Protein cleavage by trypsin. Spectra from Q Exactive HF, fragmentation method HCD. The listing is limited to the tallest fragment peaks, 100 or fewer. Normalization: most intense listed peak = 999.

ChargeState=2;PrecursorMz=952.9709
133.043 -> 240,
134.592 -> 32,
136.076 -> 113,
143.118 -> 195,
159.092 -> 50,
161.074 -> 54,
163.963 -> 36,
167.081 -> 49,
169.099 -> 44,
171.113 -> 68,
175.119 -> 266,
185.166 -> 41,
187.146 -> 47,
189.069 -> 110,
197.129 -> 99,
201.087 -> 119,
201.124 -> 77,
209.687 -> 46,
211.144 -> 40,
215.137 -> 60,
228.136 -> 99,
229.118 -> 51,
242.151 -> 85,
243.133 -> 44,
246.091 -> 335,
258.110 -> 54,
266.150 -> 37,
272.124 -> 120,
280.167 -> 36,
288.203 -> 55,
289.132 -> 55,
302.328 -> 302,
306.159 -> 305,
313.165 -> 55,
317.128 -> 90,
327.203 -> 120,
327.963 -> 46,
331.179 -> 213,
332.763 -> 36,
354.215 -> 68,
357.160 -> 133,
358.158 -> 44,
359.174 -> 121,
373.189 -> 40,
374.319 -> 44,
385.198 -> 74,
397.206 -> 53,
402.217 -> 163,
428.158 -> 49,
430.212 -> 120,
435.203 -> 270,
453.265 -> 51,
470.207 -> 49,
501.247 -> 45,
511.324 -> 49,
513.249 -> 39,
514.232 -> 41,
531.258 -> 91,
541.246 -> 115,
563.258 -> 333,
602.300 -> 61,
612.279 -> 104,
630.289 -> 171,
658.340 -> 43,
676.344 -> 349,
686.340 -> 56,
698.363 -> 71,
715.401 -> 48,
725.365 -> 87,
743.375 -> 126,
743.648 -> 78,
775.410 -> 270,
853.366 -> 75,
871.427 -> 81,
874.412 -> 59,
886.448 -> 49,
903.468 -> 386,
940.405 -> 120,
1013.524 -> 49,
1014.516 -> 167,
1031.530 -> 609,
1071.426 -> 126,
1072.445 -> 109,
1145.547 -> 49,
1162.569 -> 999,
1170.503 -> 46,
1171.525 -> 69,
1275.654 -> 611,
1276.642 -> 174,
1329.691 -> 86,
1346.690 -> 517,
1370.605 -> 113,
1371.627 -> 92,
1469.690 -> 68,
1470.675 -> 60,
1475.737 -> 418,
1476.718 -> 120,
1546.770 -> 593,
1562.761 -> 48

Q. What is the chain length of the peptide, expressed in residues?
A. The peptide is 17 residues long.

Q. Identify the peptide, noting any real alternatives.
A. GMGIAEALMQQVLQEMR
Assignment confidence: 99%

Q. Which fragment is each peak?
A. y1 = 175.119, y2 = 306.159, y3 = 435.203, y4 = 563.258, y5 = 676.344, y6 = 775.410, y7 = 903.468, y8 = 1031.530, y9 = 1162.569, y10 = 1275.654, y11 = 1346.690, y12 = 1475.737, y13 = 1546.770, b2 = 189.069, b3 = 246.091, b4 = 359.174, b5 = 430.212, b7 = 630.289, b8 = 743.375, b9 = 874.412, y2-NH3 = 289.132, y5-H2O = 658.340, y7-NH3 = 886.448, y8-H2O = 1013.524, y9-NH3 = 1145.547, b6-H2O = 541.246, b7-H2O = 612.279, b8-H2O = 725.365, a2 = 161.074, a4 = 331.179, a5 = 402.217, a7 = 602.300, GI-CO internal = 143.118, GI internal = 171.113, AE internal = 201.087, QV internal = 228.136, LQ internal = 242.151, QE internal = 258.110, AEA internal = 272.124, LMQ internal = 373.189, LMQQ internal = 501.247

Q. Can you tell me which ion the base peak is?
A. The ion y9 accounts for m/z 1162.569: the last 9 residues (MQQVLQEMR), charge 1+.

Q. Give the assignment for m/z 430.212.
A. The ion b5 accounts for m/z 430.212: the first 5 residues (GMGIA), charge 1+.

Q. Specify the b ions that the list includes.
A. b2, b3, b4, b5, b7, b8 and b9.

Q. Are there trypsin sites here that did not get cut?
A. No, none.